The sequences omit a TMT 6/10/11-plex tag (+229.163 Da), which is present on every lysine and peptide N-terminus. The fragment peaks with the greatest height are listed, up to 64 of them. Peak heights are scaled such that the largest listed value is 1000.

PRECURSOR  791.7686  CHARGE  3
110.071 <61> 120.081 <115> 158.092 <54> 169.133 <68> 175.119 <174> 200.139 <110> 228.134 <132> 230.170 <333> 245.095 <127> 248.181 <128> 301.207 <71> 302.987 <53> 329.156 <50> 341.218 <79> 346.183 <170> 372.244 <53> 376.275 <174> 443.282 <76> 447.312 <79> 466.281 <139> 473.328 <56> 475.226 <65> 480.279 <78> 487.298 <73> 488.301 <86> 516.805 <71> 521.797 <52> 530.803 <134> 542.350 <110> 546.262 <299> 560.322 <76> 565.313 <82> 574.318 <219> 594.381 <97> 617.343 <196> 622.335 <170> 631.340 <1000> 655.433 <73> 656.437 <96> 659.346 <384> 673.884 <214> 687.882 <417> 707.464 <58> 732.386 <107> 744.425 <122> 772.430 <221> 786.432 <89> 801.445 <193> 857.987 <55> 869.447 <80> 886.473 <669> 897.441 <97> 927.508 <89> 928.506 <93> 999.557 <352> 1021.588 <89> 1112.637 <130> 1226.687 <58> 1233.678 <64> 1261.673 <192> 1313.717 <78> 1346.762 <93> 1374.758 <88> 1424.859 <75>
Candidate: ERFSPLTSNLINLLAENGR
Reliability: 99%
Mods: only the fixed ones; Share of listed intensity explained: 71%; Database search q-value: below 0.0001; Species: Equus caballus; Residues whose order the peaks leave open: E1-L6, N17-G18
Interpreted peaks: F immonium 120.081, y1-NH3+ 158.092, y1+ 175.119, internal NL-CO 200.139, internal NL 228.134, intact tag 230.170, y3-NH3+ 329.156, internal NLI 341.218, y3+ 346.183, y4+ 475.226, b6++ 480.279, b7-H2O++ 521.797, b7++ 530.803, y5+ 546.262, b8-H2O++ 565.313, b8++ 574.318, b9-H2O++ 622.335, b9++ 631.340, y6+ 659.346, b10++ 687.882, b4-NH3+ 732.386, b11++ 744.425, y7+ 772.430, b12++ 801.445, b13++ 857.987, y8-NH3+ 869.447, y8+ 886.473, y9+ 999.557, y10+ 1112.637, y11+ 1226.687, a9+ 1233.678, b9+ 1261.673, y12+ 1313.717, a10+ 1346.762, b10+ 1374.758
Probable second peptide in the scan: AQLQEAGLAPVPM[Oxidation]IIFAK, 3+, precursor 791.13. Ions: y1+ 376.275, y2+ 447.312, b3+ 542.350, y3+ 594.381, y4+ 707.464, b7+ 927.508

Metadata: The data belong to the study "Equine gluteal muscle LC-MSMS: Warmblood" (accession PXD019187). Source organism: Equus caballus. Experimental condition: strain: Warmblood; material: gluteus medius muscle; mixed groups: myofibrillar myopathy and control horses in one TMT10 set; extract: RIPA buffer protein extract, tryptic peptides. Proteolysis: trypsin. Measured on Q Exactive HF.